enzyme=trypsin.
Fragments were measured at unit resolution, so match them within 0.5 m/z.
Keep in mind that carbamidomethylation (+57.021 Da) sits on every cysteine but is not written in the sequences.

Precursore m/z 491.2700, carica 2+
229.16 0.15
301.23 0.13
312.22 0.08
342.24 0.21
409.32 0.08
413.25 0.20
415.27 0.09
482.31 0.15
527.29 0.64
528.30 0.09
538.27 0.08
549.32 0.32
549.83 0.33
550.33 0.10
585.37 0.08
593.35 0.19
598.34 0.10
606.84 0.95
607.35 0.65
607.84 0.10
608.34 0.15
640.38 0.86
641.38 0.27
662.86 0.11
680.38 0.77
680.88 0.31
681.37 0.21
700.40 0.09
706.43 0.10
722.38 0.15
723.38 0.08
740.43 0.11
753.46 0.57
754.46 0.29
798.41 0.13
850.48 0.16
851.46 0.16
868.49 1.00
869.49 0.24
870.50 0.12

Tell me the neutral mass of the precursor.
The calculation (m/z − 1.00728) × 2 returns 980.525 Da.

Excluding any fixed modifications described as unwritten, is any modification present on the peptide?
No, there is none to report.

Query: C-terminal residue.
The residue is lysine (K).

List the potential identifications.
LDLINHEK (prob. 99%)

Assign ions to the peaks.
229.16 (b2), 342.24 (b3), 409.32 (b7-H2O^2+), 413.25 (y3), 482.31 (parent-H2O^2+), 527.29 (y4), 528.30 (y4 iso1), 640.38 (y5), 641.38 (y5 iso1), 706.43 (b6), 753.46 (y6), 754.46 (y6 iso1), 850.48 (y7-H2O), 851.46 (y7-NH3), 868.49 (y7), 869.49 (y7 iso1)

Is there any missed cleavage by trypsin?
No site was missed.

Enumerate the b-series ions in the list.
b2, b3 and b6.